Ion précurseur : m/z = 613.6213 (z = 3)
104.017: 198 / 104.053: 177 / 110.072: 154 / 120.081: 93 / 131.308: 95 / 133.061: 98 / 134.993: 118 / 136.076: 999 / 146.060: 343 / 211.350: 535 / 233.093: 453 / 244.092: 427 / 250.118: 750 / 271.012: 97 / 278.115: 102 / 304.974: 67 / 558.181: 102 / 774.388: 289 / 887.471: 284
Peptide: NYDQMNSVISFQQHK (confidence 60%)
Assigned peaks: 774.388 is y6+, 887.471 is y7+, 278.115 is b2+, 250.118 is a2+, 244.092 is DQ internal, 104.053 is immonium M, 110.072 is immonium H, 120.081 is immonium F, 136.076 is immonium Y

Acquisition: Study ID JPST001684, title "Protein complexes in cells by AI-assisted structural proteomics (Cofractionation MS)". This sample is of Bacillus subtilis subsp. subtilis str. 168 origin. Sample conditions: strain: 168. The protein sample was treated with trypsin for digestion. Acquisition was done on Q Exactive.